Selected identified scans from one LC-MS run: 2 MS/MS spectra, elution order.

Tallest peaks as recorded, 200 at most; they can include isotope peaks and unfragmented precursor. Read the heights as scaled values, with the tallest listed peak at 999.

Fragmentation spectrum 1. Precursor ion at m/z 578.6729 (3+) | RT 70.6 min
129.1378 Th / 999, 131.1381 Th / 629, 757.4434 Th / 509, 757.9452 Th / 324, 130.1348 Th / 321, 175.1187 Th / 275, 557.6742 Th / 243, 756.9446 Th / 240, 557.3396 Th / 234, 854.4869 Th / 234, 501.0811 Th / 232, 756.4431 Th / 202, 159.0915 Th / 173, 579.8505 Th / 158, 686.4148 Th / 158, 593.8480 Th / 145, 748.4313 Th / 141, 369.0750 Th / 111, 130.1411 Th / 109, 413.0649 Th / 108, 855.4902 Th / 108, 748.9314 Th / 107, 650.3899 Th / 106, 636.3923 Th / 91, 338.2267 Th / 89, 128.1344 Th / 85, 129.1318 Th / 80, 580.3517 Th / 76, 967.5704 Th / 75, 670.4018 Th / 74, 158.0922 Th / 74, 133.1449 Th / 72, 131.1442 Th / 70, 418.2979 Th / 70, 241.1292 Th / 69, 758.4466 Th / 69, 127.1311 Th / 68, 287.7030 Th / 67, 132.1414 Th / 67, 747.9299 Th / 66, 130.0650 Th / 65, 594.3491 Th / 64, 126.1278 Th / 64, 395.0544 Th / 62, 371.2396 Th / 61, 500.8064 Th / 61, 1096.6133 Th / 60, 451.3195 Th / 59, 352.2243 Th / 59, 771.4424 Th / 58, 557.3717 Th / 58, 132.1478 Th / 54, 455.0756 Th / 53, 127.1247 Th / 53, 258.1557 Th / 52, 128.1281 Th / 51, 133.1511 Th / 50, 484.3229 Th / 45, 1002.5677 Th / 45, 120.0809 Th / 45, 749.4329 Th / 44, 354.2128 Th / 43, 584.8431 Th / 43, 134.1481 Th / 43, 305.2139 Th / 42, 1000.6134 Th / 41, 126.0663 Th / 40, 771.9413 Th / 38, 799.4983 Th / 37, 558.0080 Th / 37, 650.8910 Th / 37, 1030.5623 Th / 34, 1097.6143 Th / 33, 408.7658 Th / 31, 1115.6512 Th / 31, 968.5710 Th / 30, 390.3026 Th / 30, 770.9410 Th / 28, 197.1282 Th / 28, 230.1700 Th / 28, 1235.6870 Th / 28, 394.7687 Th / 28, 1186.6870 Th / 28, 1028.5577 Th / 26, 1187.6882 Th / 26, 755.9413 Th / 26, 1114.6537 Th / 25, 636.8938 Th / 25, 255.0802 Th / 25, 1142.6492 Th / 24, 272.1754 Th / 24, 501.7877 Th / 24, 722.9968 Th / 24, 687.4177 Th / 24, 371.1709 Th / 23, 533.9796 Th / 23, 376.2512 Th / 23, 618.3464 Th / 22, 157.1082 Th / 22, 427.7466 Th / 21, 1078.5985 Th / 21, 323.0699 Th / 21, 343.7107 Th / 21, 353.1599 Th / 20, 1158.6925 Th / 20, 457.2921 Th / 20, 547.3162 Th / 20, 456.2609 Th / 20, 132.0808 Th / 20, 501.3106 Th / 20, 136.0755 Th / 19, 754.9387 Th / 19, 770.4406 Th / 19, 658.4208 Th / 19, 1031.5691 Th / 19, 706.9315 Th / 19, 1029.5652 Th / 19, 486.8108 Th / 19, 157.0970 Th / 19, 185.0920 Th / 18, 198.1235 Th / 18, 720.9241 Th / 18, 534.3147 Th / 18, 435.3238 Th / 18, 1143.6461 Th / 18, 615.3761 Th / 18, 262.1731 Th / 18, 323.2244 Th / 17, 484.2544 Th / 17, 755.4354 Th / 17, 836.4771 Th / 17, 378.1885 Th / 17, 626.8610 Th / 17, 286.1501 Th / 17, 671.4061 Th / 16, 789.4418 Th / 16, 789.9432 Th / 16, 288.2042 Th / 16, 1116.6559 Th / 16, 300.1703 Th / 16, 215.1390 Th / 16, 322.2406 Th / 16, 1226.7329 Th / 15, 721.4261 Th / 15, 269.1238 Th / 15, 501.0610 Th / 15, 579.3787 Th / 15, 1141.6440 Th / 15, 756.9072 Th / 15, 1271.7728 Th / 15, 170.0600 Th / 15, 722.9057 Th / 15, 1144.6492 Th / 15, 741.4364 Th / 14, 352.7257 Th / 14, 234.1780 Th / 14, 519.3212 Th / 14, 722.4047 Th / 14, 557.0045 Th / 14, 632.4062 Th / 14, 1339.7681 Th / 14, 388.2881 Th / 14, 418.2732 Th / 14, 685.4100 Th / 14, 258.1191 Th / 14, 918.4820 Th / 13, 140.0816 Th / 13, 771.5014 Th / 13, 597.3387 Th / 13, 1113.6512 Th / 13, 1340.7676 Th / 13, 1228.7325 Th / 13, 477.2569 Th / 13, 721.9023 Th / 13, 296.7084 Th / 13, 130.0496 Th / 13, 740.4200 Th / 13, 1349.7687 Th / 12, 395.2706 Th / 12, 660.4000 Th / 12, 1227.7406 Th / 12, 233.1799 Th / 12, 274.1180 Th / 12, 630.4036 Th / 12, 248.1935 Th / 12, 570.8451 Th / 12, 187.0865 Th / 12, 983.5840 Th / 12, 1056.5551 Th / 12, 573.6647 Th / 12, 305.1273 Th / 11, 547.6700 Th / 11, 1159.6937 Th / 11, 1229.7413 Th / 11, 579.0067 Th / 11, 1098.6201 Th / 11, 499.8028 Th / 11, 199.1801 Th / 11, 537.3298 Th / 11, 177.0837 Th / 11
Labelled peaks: 175.1187 -> y1 +R, 918.4820 -> y7, 418.2979 -> b1 +(tmtpro)-L, 287.7030 -> b2++ +R, 352.2243 -> b3++ +E, 408.7658 -> b4++ +L, 457.2921 -> b5++ +P, 1000.6134 -> b6 +S, 500.8064 -> b6++, 1186.6870 -> b7 +W, 593.8480 -> b7++, 650.3899 -> b8++ +I, 706.9315 -> b9++ +L, 157.1082 -> y1-H2O, 158.0922 -> y1-NH3, 258.1557 -> y2-CH4SO, 305.1273 -> y2-NH3, 371.2396 -> y3-CH4SO, 484.3229 -> y4-CH4SO, 670.4018 -> y5-CH4SO, 854.4869 -> y7-CH4SO, 967.5704 -> y8-CH4SO, 1096.6133 -> y9-CH4SO, 557.3717 -> b2-NH3, 686.4148 -> b3-NH3, 343.7107 -> b3-NH3++, 799.4983 -> b4-NH3, 983.5840 -> b6-NH3, 584.8431 -> b7-H2O++, 771.4424 -> b10-H2O++, 390.3026 -> a1, 1158.6925 -> a7, 557.3396 -> prec-CH4SO+++, 353.1599 -> int PSW-H2O, 371.1709 -> int PSW, 484.2544 -> int LPSW, 597.3387 -> int PSWIL, 159.0915 -> W immonium, 305.2139 -> whole tag, 126.1278 -> reporter, 127.1247 -> reporter, 127.1311 -> reporter, 128.1281 -> reporter, 128.1344 -> reporter, 129.1318 -> reporter, 129.1378 -> reporter, 130.1348 -> reporter, 130.1411 -> reporter, 131.1381 -> reporter, 131.1442 -> reporter, 132.1414 -> reporter, 132.1478 -> reporter, 133.1449 -> reporter, 133.1511 -> reporter, 134.1481 -> reporter, 288.2042 -> b2++ isotope, 352.7257 -> b3++ isotope, 501.3106 -> b6++ isotope, 557.6742 -> prec-CH4SO+++ isotope, 558.0080 -> prec-CH4SO+++ 2nd isotope, 594.3491 -> b7++ isotope, 650.8910 -> b8++ isotope, 671.4061 -> y5-CH4SO isotope, 687.4177 -> b3-NH3 isotope, 771.9413 -> b10-H2O++ isotope, 855.4902 -> y7-CH4SO isotope, 968.5710 -> y8-CH4SO isotope, 1097.6143 -> y9-CH4SO isotope, 1098.6201 -> y9-CH4SO 2nd isotope, 1159.6937 -> a7 isotope, 1187.6882 -> b7 isotope
Leading candidate: (tmtpro)-LRELPSWILM(ox)R, confident
Mass error: -0.8 ppm; Bonds covered: 10 of 10; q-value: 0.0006; Order taken from the database: none

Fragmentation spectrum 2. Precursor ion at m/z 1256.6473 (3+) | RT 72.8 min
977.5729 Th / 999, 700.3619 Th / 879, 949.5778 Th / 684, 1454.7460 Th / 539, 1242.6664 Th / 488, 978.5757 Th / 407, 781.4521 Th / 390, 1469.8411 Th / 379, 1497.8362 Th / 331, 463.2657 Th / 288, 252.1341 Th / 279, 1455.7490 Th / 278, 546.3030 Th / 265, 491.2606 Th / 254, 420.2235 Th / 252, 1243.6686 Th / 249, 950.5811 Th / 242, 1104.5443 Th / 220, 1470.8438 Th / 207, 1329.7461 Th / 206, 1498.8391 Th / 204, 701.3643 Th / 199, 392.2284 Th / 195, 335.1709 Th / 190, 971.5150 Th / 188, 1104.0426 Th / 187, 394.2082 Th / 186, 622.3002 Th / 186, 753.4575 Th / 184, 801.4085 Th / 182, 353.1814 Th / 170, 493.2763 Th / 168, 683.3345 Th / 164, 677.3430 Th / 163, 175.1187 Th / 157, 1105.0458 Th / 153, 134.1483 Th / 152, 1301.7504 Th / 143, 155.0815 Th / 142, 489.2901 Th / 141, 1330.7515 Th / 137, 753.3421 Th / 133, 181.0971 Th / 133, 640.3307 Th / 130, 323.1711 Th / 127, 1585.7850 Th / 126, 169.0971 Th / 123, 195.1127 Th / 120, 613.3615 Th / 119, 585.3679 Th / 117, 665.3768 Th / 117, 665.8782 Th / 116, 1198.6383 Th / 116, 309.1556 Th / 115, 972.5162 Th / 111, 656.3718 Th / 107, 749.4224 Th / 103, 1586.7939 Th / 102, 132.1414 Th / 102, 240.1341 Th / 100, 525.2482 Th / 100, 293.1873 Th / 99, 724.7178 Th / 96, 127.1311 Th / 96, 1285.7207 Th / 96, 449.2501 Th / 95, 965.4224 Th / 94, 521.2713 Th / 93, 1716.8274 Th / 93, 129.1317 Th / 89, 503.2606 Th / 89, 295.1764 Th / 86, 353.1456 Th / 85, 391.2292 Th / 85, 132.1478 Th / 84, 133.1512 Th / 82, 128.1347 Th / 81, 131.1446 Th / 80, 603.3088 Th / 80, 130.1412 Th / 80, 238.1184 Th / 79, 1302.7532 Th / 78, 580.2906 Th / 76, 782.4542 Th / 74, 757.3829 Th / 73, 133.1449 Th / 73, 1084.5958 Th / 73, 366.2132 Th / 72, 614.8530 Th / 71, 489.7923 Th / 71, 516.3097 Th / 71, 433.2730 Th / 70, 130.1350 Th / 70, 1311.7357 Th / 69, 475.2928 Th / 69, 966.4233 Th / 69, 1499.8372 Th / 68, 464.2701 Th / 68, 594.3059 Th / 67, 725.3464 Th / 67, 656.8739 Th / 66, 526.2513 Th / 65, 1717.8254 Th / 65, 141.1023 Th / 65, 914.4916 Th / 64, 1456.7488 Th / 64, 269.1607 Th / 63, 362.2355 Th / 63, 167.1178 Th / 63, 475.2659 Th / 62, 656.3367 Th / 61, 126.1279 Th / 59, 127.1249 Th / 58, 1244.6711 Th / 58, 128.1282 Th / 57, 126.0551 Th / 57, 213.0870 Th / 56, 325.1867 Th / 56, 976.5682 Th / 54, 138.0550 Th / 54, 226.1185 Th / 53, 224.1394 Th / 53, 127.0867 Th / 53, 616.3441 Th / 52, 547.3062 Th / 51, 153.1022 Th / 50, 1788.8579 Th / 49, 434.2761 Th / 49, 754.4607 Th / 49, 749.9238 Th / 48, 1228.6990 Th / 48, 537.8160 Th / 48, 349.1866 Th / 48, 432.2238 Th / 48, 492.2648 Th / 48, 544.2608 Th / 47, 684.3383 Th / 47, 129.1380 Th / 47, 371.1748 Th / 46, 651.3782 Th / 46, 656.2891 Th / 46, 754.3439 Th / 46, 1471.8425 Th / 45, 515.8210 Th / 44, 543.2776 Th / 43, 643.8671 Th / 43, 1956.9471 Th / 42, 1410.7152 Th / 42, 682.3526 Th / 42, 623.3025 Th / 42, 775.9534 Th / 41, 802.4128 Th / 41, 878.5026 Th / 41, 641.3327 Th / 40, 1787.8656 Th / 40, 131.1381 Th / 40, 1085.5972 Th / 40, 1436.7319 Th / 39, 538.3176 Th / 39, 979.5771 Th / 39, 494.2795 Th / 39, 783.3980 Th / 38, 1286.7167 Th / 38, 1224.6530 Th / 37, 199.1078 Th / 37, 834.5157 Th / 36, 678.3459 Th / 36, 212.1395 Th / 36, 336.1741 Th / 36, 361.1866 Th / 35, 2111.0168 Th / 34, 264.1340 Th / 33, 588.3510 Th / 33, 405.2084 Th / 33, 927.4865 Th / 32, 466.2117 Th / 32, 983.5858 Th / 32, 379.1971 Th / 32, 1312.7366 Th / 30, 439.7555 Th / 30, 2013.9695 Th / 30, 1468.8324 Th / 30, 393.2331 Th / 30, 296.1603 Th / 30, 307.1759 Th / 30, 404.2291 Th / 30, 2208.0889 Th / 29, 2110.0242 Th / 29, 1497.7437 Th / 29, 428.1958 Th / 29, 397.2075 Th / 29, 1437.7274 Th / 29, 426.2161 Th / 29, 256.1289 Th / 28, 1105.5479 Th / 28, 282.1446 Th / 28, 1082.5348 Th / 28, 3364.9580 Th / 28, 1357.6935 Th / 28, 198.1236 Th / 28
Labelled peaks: 175.1187 -> y1 +R, 405.2084 -> y3 +TE, 603.3088 -> y5 +PT, 700.3619 -> y6 +P, 801.4085 -> y7 +T, 914.4916 -> y8 +L, 971.5150 -> y9 +G, 1084.5958 -> y10 +L, 1242.6664 -> y12 +GT, 1357.6935 -> y13 +D, 1454.7460 -> y14 +P, 1585.7850 -> y15 +M, 1716.8274 -> y16 +M, 1787.8656 -> y17 +A, 2110.0242 -> y21, 1104.0426 -> y22++ +P, 1497.7437 -> y31++, 362.2355 -> b1 +(tmtpro)-G, 433.2730 -> b2 +A, 682.3526 -> y6-H2O, 683.3345 -> y6-NH3, 783.3980 -> y7-H2O, 1224.6530 -> y12-H2O, 1436.7319 -> y14-H2O, 516.3097 -> b3-CH4SO, 613.3615 -> b4-CH4SO, 781.4521 -> b6-CH4SO, 878.5026 -> b7-CH4SO, 977.5729 -> b8-CH4SO, 1228.6990 -> b11-CH4SO, 1329.7461 -> b12-CH4SO, 1497.8362 -> b14-CH4SO, 226.1185 -> int GPA, 238.1184 -> int PGT-H2O, 240.1341 -> int PAA, 252.1341 -> int PPG, 256.1289 -> int PGT, 296.1603 -> int TPP, 323.1711 -> int APPG, 349.1866 -> int PPGP, 353.1814 -> int PPGT, 371.1748 -> int PAAM, 394.2082 -> int PGPAA, 397.2075 -> int TPPT, 420.2235 -> int PAPPG, 491.2606 -> int PPGPAA, 521.2713 -> int PPGTPA, 525.2482 -> int PGPAAM, 526.2513 -> int PPTTE, 126.1279 -> reporter, 127.1249 -> reporter, 127.1311 -> reporter, 128.1282 -> reporter, 128.1347 -> reporter, 129.1317 -> reporter, 129.1380 -> reporter, 130.1350 -> reporter, 130.1412 -> reporter, 131.1381 -> reporter, 131.1446 -> reporter, 132.1414 -> reporter, 132.1478 -> reporter, 133.1449 -> reporter, 133.1512 -> reporter, 134.1483 -> reporter, 492.2648 -> int PPGPAA isotope, 684.3383 -> y6-NH3 isotope, 701.3643 -> y6 isotope, 782.4542 -> b6-CH4SO isotope, 802.4128 -> y7 isotope, 972.5162 -> y9 isotope, 978.5757 -> b8-CH4SO isotope, 979.5771 -> b8-CH4SO 2nd isotope, 1085.5972 -> y10 isotope, 1104.5443 -> y22++ isotope, 1105.0458 -> y22++ 2nd isotope, 1105.5479 -> y22++ 3rd isotope, 1243.6686 -> y12 isotope, 1244.6711 -> y12 2nd isotope, 1330.7515 -> b12-CH4SO isotope, 1437.7274 -> y14-H2O isotope, 1455.7490 -> y14 isotope, 1456.7488 -> y14 2nd isotope, 1498.8391 -> b14-CH4SO isotope, 1499.8372 -> b14-CH4SO 2nd isotope, 1586.7939 -> y15 isotope, 1717.8254 -> y16 isotope, 1788.8579 -> y17 isotope, 2111.0168 -> y21 isotope
Leading candidate: (tmtpro)-GAM(ox)PPAPVPPGTPAPPGPAAMMPDGTLGLTPPTTER, fairly confident
Mass error: +3.8 ppm; Bonds covered: 19 of 35; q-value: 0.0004; Order taken from the database: M3-P5, A6-A14, P16-A19, G25-T26, P32-T33, T34-E35

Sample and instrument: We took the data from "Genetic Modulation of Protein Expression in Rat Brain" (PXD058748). Organism(s): Rattus norvegicus. The sample was digested using trypsin. Instrument: Orbitrap Fusion, HCD.